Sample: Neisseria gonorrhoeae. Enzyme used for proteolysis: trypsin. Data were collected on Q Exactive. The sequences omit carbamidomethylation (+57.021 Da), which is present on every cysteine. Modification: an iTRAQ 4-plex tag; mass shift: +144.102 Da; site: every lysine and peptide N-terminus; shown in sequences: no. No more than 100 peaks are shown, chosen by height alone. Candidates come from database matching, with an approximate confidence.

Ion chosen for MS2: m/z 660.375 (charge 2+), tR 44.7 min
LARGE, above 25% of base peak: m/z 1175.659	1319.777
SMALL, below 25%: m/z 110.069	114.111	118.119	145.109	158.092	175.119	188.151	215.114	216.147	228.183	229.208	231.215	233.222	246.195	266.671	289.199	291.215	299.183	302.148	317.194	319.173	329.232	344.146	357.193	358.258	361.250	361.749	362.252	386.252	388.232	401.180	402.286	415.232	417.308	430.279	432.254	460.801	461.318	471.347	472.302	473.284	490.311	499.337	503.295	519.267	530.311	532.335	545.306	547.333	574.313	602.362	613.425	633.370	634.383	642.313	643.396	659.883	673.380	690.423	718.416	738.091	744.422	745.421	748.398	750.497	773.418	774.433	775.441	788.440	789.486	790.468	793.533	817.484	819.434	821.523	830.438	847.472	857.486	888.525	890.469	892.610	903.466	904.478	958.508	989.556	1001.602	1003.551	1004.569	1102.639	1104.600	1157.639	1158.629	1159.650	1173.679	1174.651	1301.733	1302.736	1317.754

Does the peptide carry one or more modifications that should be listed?
No, none to report.

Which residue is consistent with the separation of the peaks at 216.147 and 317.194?
Gap of 101.047 observed, consistent with residue mass 101.048 for threonine (T).

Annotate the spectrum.
reporter	114.111
cleaved tag	145.109
a1	188.151
b1	216.147
a2	289.199
y1	291.215
b2-H2O	299.183
b2	317.194
int. LDD	344.146
y2	362.252
a3	402.286
b3	430.279
y3-H2O	472.302
y3-NH3	473.284
y3	490.311
y4-NH3	530.311
b4	545.306
y4	547.333
y5-NH3	643.396
a6	745.421
b6	773.418
y6	775.441
b7	830.438
y7	890.469
y8	1003.551
y9	1104.600

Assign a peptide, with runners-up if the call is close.
1. ATLDDLGQAK - 99%
Likely co-fragmented peptide: KDWVALSGR (2+), giving y1 175.119, y3 319.173, y4 432.254, y5 503.295, b2 532.335, y6 602.362, b3 718.416, y7 788.440, b4 817.484, b5 888.525, y8 903.466, b6 1001.602